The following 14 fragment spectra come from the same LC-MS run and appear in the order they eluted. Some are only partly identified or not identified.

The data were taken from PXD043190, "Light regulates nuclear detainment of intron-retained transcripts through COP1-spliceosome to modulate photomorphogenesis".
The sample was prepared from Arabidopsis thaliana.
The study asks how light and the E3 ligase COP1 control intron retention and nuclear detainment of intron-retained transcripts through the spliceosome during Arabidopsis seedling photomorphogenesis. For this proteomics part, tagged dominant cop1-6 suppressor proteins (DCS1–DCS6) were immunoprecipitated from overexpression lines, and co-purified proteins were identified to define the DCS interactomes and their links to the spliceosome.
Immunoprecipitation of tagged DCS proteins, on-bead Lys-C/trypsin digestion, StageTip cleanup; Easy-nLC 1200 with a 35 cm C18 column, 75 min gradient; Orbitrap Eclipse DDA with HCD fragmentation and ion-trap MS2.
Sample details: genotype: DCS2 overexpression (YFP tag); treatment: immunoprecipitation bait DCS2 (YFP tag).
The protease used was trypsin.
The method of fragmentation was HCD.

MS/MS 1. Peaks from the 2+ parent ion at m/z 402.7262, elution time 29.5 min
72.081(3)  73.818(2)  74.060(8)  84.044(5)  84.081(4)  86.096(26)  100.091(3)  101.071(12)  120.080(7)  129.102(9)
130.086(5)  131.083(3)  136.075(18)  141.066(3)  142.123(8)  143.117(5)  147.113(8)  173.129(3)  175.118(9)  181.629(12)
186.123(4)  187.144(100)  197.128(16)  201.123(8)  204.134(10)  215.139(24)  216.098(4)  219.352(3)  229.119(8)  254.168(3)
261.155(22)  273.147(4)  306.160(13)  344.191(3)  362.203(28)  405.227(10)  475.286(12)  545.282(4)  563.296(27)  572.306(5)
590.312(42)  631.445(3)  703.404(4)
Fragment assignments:
ion	m/z
y1 +K	147.113
y2 +G	204.134
y3 +G	261.155
y4 +T	362.203
y5 +L	475.286
y6 +D	590.312
y7 +I	703.404
b2 +TI	215.139
y1-H2O	129.102
y1-NH3	130.086
y2-H2O	186.123
y4-H2O	344.191
y6-H2O	572.306
b2-H2O	197.128
a1	74.060
a2	187.144
internal ID-CO	201.123
internal TGG	216.098
internal ID	229.119
imm. K-NH3	84.081
imm. L/I	86.096
Possible sequences:
  TIDLTGGK: 99%
PTMs: none | Calculated monoisotopic mass: 803.4389 Da | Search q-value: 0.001

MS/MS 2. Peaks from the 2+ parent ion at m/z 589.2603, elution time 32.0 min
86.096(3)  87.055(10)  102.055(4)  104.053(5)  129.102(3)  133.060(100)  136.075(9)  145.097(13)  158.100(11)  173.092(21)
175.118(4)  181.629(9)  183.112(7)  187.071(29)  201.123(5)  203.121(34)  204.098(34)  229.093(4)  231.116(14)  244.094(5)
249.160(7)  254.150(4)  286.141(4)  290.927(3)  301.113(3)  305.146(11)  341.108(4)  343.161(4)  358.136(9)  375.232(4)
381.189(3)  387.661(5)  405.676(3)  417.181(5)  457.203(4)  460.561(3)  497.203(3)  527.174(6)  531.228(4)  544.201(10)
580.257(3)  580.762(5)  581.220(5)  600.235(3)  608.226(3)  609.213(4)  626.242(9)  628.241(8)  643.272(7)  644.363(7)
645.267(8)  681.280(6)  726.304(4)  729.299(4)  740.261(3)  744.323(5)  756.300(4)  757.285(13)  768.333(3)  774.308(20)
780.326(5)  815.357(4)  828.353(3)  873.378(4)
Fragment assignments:
ion	m/z
y1 +N	133.060
y2 +A	204.098
y3 +T	305.146
b2 +MV	231.116
b4 +GE	417.181
b5 +N	531.228
b6 +N	645.267
b7 +E	774.308
b8 +V	873.378
y2-NH3	187.071
y7-NH3	744.323
b6-NH3	628.241
b7-H2O	756.300
b7-NH3	757.285
a2	203.121
parent-H2O^2+	580.257
internal TA-CO	145.097
internal TA	173.092
internal VT-H2O	183.112
internal VT	201.123
internal NN	229.093
internal EN	244.094
internal VGE	286.141
internal GEN	301.113
internal NEV	343.161
internal ENN	358.136
internal NNEV	457.203
imm. N	87.055
imm. E	102.055
imm. M	104.053
Possible sequences:
  MVGENNEVTAN: 99%
PTMs: none | Calculated monoisotopic mass: 1176.5081 Da | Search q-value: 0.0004 | Protein match: Chaperone protein ClpC1, chloroplastic (CLPC1, Q9FI56)

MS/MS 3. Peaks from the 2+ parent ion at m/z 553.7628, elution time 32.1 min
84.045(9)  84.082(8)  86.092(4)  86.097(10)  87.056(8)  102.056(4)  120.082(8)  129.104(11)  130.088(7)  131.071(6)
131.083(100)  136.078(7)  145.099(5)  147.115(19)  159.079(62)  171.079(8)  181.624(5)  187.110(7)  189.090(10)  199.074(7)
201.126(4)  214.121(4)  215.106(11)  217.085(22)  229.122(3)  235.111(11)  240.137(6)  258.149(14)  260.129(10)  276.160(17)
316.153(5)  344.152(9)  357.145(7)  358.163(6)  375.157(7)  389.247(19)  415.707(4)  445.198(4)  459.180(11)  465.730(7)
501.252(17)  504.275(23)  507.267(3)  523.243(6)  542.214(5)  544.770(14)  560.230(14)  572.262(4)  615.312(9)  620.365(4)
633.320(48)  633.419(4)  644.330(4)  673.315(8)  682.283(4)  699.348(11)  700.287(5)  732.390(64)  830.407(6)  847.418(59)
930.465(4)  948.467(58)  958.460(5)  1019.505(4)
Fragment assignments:
ion	m/z
y1 +K	147.115
y2 +E	276.160
y3 +I	389.247
y4 +D	504.275
y5 +E	633.320
y6 +V	732.390
y7 +D	847.418
y8 +T	948.467
y9 +A	1019.505
b2 +SA	159.079
b3 +T	260.129
b4 +D	375.157
y1-H2O	129.104
y1-NH3	130.088
y2-H2O	258.149
y5-H2O	615.312
y8-H2O	930.465
y8-H2O^2+	465.730
y9-H2O^2+	501.252
b4-H2O	357.145
b7-H2O	700.287
a2	131.083
parent-H2O^2+	544.770
internal DV-CO	187.110
internal TD-CO	189.090
internal TD-H2O	199.074
internal VE-CO	201.126
internal DV	215.106
internal TD	217.085
internal VE	229.122
internal TDV	316.153
internal DVE	344.152
internal TDVE	445.198
internal DVED	459.180
imm. E-H2O	84.045
imm. K-NH3	84.082
imm. L/I	86.097
imm. E	102.056
Possible sequences:
  SATDVEDIEK: 99%
PTMs: none | Calculated monoisotopic mass: 1105.5139 Da | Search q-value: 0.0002

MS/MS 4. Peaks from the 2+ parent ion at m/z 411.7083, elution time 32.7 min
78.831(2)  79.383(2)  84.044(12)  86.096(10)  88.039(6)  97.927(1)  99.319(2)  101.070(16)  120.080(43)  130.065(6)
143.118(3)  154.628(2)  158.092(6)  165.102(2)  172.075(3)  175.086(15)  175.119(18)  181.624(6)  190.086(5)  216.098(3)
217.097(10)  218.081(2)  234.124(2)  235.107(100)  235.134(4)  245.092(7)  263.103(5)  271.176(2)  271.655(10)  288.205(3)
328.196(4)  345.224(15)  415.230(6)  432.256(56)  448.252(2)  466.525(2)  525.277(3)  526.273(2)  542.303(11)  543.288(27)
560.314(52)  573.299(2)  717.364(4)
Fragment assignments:
ion	m/z
y1 +R	175.119
y2 +L	288.205
y3 +G	345.224
y4 +S	432.256
y5 +Q	560.314
b2 +DF	263.103
y1-NH3	158.092
y2-NH3	271.176
y3-NH3	328.196
y4-NH3	415.230
y5-H2O	542.303
y5-NH3	543.288
y5-H2O^2+	271.655
b2-H2O	245.092
a1	88.039
a2	235.107
internal QS	216.098
imm. Q-NH3	84.044
imm. L/I	86.096
imm. Q	101.070
imm. F	120.080
Possible sequences:
  DFQSGLR: 99%
PTMs: none | Calculated monoisotopic mass: 821.4032 Da | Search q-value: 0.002

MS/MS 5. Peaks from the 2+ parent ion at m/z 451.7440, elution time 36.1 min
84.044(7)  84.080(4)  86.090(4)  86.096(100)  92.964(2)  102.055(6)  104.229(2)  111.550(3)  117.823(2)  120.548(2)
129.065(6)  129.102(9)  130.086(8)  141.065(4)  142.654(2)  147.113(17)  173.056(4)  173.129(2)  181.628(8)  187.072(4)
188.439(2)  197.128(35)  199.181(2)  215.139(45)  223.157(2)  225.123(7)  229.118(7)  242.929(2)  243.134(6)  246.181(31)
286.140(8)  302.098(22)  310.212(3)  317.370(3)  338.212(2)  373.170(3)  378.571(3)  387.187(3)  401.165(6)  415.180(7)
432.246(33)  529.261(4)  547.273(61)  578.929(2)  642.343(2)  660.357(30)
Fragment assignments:
ion	m/z
y1 +K	147.113
y2 +V	246.181
y4 +GE	432.246
y5 +D	547.273
y6 +I	660.357
b2 +EL	243.134
y1-H2O	129.102
y1-NH3	130.086
y5-H2O	529.261
y6-H2O	642.343
b2-H2O	225.123
b3-H2O	338.212
a1	102.055
a2	215.139
internal DG	173.056
internal GE	187.072
internal ID	229.118
internal IDG	286.140
internal DGE	302.098
internal DGEV	401.165
internal IDGE	415.180
imm. E-H2O	84.044
imm. K-NH3	84.080
imm. L/I	86.096
Possible sequences:
  ELIDGEVK: 70%
  ELLPSTDK: 30%
The evidence is split between these peptides.

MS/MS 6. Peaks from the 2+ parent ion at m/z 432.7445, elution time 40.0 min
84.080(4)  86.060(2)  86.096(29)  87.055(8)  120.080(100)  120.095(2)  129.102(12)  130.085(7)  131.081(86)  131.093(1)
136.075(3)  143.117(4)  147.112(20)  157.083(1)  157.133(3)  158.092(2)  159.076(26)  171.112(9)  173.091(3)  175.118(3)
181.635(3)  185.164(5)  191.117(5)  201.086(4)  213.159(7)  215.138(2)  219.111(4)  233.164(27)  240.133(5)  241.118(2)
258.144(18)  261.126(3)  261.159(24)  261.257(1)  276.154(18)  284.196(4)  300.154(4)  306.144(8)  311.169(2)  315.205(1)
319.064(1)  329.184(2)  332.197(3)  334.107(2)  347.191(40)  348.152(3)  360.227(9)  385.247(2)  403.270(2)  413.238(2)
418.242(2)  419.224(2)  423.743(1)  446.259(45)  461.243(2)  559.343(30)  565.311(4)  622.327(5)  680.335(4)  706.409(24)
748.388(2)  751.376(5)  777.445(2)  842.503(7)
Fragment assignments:
ion	m/z
y1 +K	147.112
y2 +E	276.154
y3 +A	347.191
y4 +V	446.259
y5 +L	559.343
y6 +F	706.409
y7 +A	777.445
b2 +SA	159.076
b3 +F	306.144
b4 +L	419.224
y1-H2O	129.102
y1-NH3	130.085
y2-H2O	258.144
y3-H2O	329.184
a2	131.081
internal VA-CO	143.117
internal VA	171.112
internal AE-CO	173.091
internal LV-CO	185.164
internal AF-CO	191.117
internal AE	201.086
internal LV	213.159
internal AF	219.111
internal FL-CO	233.164
internal FL	261.159
internal LVA	284.196
internal VAE	300.154
internal AFL	332.197
internal FLV	360.227
internal LVAE	413.238
imm. K-NH3	84.080
imm. L/I	86.096
imm. F	120.080
Possible sequences:
  SAFLVAEK: 99%
PTMs: none | Calculated monoisotopic mass: 863.4753 Da | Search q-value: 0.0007

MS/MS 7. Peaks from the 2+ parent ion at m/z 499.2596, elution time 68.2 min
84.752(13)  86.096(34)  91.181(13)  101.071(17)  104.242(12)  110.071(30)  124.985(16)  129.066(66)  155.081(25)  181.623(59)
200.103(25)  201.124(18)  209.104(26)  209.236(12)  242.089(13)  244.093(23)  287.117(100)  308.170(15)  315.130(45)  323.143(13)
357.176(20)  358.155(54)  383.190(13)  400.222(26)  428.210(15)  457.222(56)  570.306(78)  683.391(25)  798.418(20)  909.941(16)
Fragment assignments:
ion	m/z
y2 +HM	287.117
y3 +A	358.155
y4 +V	457.222
y5 +I	570.306
y6 +I	683.391
y7 +D	798.418
b2 +AG	129.066
b3 +A	200.103
b4 +D	315.130
b5 +I	428.210
a2	101.071
a5	400.222
internal AH	209.104
internal GAD	244.093
internal VAH	308.170
internal GADI	357.176
imm. L/I	86.096
imm. H	110.071
Possible sequences:
  AGADIIVAHM: 99%
PTMs: none | Calculated monoisotopic mass: 996.5063 Da | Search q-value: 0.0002

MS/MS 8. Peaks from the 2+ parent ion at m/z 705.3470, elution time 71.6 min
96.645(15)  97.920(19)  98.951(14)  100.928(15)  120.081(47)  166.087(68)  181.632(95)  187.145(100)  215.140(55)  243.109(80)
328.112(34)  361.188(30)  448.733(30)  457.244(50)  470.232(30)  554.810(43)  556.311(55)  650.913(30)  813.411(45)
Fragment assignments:
ion	m/z
y1 +F	166.087
b2 +TI	215.140
b4 +NQ	457.244
b5 +V	556.311
b7 +QE	813.411
a2	187.145
internal NQ	243.109
imm. F	120.081
Possible sequences:
  TINQVQETGSSVF: 90%
PTMs: none | Calculated monoisotopic mass: 1408.6834 Da | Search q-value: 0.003

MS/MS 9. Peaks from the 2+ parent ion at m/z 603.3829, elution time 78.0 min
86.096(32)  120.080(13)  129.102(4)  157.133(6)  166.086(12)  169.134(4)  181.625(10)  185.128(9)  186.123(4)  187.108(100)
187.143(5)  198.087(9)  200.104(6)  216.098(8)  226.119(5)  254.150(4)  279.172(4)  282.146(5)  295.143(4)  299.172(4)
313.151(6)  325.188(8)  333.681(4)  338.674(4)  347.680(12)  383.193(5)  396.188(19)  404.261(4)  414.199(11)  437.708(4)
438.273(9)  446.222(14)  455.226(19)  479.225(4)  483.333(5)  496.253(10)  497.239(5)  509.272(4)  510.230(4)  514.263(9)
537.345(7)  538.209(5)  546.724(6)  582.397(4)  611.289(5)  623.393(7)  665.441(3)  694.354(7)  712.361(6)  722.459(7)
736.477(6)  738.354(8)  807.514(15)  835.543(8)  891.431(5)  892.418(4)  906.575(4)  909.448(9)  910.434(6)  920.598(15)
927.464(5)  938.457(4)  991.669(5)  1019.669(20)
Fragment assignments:
ion	m/z
y2 +PA	187.108
b2 +IA	185.128
b5 +LGK	483.333
b8 +PQV	807.514
b8^2+	404.261
b9 +L	920.598
b10 +V	1019.669
a2	157.133
a10	991.669
internal PQV	325.188
internal PQVL	438.273
internal PQVLV	537.345
imm. L/I	86.096
Possible sequences:
  IALGKPQVLVPA: 60%

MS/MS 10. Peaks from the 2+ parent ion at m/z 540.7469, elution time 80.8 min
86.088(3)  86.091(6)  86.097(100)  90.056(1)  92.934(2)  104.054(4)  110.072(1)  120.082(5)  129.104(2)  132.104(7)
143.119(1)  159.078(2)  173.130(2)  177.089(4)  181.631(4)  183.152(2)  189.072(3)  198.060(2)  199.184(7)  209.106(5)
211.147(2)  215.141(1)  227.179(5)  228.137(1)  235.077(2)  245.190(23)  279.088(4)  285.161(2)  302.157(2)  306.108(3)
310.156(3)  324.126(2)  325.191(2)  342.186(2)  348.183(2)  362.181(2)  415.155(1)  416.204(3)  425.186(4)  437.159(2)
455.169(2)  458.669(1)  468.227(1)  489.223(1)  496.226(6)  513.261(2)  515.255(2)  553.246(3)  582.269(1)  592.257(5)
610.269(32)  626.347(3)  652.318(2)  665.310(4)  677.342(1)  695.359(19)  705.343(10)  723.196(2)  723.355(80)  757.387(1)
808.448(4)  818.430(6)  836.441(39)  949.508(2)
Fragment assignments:
ion	m/z
y1 +A	90.056
y2 +S	177.089
y3 +M[Oxidation]	324.126
y4 +M	455.169
y6 +PI	665.310
b2 +MG	189.072
b3 +I	302.157
b4 +N	416.204
b5 +P	513.261
b6 +I	626.347
b7 +M	757.387
y2-H2O	159.078
y4-H2O	437.159
b5-NH3	496.226
internal GIN	285.161
internal INP	325.191
internal PIM	342.186
internal PIMM[Oxidation]	489.223
imm. L/I	86.097
imm. M	104.054
Possible sequences:
  MGINPIMM[Oxidation]SA: 95%
PTMs: oxidation on M8 | Calculated monoisotopic mass: 1079.4814 Da | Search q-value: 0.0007

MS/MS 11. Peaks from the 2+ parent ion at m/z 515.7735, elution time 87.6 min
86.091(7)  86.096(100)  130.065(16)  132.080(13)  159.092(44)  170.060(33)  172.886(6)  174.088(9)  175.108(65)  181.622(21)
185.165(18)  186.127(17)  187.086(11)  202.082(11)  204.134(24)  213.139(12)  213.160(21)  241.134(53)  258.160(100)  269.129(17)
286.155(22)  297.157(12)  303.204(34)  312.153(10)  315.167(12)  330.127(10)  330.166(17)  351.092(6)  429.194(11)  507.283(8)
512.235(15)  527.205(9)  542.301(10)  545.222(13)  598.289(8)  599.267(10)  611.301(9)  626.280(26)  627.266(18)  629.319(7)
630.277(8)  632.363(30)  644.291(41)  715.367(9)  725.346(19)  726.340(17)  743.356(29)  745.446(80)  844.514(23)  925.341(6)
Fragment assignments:
ion	m/z
y2 +VG	175.108
b2 +NS	202.082
b3 +I	315.167
b5 +DD	545.222
b6 +V	644.291
b7 +V	743.356
b3-H2O	297.157
b5-H2O	527.205
b6-H2O	626.280
b6-NH3	627.266
b7-H2O	725.346
b7-NH3	726.340
a2	174.088
a7	715.367
internal DDV	330.127
imm. L/I	86.096
Possible sequences:
  NSIDDVVLVG: 99%
PTMs: none | Calculated monoisotopic mass: 1029.5342 Da | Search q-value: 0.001 | Protein match: Heat shock 70 kDa protein 3 (HSP70-3, O65719)

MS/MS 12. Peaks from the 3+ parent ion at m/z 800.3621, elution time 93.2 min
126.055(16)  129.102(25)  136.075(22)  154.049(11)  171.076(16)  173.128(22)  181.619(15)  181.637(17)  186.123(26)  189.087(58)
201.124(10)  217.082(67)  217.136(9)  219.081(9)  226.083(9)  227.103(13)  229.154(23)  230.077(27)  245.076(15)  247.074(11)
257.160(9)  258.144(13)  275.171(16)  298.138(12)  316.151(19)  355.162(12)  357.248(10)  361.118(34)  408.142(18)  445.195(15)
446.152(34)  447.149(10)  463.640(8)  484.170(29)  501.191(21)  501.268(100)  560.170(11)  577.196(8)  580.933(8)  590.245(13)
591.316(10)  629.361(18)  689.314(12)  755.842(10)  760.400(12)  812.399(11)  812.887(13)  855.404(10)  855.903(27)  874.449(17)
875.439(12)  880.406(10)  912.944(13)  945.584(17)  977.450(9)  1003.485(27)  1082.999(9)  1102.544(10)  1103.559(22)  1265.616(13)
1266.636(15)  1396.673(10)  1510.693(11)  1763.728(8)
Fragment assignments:
ion	m/z
y2 +QK	275.171
y4 +PE	501.268
y5 +K	629.361
y6 +M	760.400
y7 +N	874.449
y8 +E	1003.485
y9 +V	1102.544
y10 +Y	1265.616
y14^2+	855.404
b2 +SE	217.082
b4 +ND	446.152
b5 +M	577.196
y1-H2O	129.102
y2-H2O	257.160
y2-NH3	258.144
y11-NH3^2+	689.314
y18-H2O^2+	1082.999
b5-NH3	560.170
a2	189.087
internal IS-CO	173.128
internal IS	201.124
internal DM-CO	219.081
internal PE	227.103
internal ND	230.077
internal DE	245.076
internal DM	247.074
internal SLD-H2O	298.138
internal SLD	316.151
internal PEQ	355.162
internal NDM	361.118
internal DEY	408.142
internal SLDE	445.195
imm. Y	136.075
Possible sequences:
  SENDMISLDEYVENMKPEQK: 99%
PTMs: none | Calculated monoisotopic mass: 2398.0668 Da | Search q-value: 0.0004

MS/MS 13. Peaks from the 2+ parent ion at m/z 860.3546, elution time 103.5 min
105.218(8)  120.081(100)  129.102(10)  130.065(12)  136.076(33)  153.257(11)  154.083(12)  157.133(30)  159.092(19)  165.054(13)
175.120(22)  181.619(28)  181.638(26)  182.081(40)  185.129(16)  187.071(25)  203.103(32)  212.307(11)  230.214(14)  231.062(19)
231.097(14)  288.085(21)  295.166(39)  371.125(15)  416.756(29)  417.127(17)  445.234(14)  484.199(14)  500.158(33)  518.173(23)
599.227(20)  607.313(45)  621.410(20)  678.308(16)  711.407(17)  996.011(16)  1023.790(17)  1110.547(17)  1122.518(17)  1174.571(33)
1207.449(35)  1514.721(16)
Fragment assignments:
ion	m/z
y1 +Y	182.081
y2 +I	295.166
b2 +DD	231.062
b3 +G	288.085
b4 +E	417.127
b5 +T	518.173
b12	1207.449
b5-H2O	500.158
b6-H2O	599.227
imm. F	120.081
imm. Y	136.076
Possible sequences:
  DDGETVGMESEGFAIY: 90%
PTMs: none | Calculated monoisotopic mass: 1718.6981 Da | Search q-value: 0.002

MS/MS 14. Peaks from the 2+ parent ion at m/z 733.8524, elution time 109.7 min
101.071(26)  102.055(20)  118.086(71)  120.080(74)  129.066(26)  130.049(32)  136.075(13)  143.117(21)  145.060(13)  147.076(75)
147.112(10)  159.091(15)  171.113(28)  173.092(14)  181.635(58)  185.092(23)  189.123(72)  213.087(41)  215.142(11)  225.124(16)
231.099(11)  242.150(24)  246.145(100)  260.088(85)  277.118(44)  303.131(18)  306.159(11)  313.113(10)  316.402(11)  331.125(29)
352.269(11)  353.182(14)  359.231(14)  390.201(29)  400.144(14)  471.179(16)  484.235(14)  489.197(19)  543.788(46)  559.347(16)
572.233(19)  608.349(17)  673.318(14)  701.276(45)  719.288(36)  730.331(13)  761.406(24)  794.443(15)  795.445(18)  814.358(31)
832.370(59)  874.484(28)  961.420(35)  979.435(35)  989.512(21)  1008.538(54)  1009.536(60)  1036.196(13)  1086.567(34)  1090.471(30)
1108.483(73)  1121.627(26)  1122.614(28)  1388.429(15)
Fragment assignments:
ion	m/z
y1 +V	118.086
y2 +A	189.123
y3 +G	246.145
y4 +L	359.231
b2 +SG	145.060
b3 +D	260.088
b4 +A	331.125
b6 +SA	489.197
b8 +TE	719.288
b9 +L	832.370
b10 +F	979.435
b11 +E	1108.483
y2-H2O	171.113
b4-H2O	313.113
b5-H2O	400.144
b6-H2O	471.179
b7-H2O	572.233
b8-H2O	701.276
b9-H2O	814.358
b10-H2O	961.420
b11-H2O	1090.471
a4	303.131
internal GA-CO	101.071
internal GA	129.066
internal AT	173.092
internal TE-H2O	213.087
internal TE	231.099
internal LGA	242.150
internal FE	277.118
internal ELF	390.201
imm. E	102.055
imm. F	120.080
Possible sequences:
  SGDASATELFELGAV: 99%
PTMs: none | Calculated monoisotopic mass: 1465.6937 Da | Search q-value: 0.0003